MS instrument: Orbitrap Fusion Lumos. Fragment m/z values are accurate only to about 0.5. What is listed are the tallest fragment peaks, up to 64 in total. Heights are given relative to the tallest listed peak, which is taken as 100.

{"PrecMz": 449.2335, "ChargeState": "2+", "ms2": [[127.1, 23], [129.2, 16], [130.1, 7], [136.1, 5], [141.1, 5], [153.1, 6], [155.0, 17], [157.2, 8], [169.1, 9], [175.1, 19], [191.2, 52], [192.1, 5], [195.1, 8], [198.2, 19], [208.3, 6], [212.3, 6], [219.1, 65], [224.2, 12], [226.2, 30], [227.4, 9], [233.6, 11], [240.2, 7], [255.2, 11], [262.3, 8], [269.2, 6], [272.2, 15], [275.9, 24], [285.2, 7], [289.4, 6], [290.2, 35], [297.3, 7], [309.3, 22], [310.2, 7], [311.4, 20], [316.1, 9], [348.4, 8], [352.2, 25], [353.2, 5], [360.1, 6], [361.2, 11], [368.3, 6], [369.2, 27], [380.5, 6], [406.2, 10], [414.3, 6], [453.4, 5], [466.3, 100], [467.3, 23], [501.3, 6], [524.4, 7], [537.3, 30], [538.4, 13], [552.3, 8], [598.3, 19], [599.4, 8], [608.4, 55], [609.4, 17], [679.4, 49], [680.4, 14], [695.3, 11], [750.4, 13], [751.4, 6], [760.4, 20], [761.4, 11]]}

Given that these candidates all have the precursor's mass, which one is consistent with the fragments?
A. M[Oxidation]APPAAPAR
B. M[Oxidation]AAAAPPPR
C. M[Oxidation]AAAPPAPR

B

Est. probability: 99%
Assignments:
- y1 +R, 175.1
- y2 +P, 272.2
- y3 +P, 369.2
- y4 +P, 466.3
- y4^2, 233.6
- y5 +A, 537.3
- y5^2, 269.2
- y6 +A, 608.4
- y7 +A, 679.4
- y8 +A, 750.4
- b2 +M[Oxidation]A, 219.1
- b3 +A, 290.2
- b4 +A, 361.2
- y1-H2O, 157.2
- y3-NH3, 352.2
- b5-H2O, 414.3
- a2, 191.2
- a6, 501.3
- a7, 598.3
- a8, 695.3
- y3-NH3+i, 353.2
- y4+i, 467.3
- y5+i, 538.4
- y6+i, 609.4
- y7+i, 680.4
- y8+i, 751.4